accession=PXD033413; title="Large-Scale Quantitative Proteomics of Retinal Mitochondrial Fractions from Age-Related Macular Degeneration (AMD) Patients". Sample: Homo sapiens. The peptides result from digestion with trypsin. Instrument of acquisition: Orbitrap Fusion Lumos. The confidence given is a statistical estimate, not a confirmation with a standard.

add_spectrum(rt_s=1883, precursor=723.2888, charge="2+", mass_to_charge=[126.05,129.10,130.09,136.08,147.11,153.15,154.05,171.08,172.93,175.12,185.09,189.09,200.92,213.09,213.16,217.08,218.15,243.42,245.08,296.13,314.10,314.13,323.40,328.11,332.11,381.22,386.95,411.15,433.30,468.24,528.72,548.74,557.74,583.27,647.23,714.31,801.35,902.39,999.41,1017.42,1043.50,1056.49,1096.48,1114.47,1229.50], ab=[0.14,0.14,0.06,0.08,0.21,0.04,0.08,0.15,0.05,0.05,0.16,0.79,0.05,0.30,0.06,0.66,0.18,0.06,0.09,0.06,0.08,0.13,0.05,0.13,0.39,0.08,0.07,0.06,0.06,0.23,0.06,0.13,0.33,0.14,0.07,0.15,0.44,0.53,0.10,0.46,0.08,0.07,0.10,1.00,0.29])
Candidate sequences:
1. SEDPDTSMDSYAK | 99%
Modifications: none
Chemical formula: C58H88N14O27S
Error: -2.3 ppm
Cleavages seen: 10 of 12
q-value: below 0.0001
Protein match: Carnitine O-palmitoyltransferase 1, liver isoform (CPT1A, P50416)
Protein positions: 429-441
Observed mass: 1444.563 Da
Peak identities: 1114.47 = y10, 189.09 = a2, 217.08 = b2, 902.39 = y8, 1017.42 = y9, 801.35 = y7, 332.11 = b3, 557.74 = y10++, 213.09 = internal DP, 1229.50 = y11, 468.24 = y4, 147.11 = y1, 218.15 = y2, 185.09 = internal DP-CO, 714.31 = y6, 583.27 = y5, 129.10 = y1-H2O, 328.11 = internal DPD, 314.13 = internal PDT, 548.74 = y10-H2O++, 999.41 = y9-H2O, 245.08 = internal ED, 314.10 = b3-H2O, 136.08 = Imm-Y, 647.23 = internal PDTSMD, 130.09 = y1-NH3, 411.15 = b4-H2O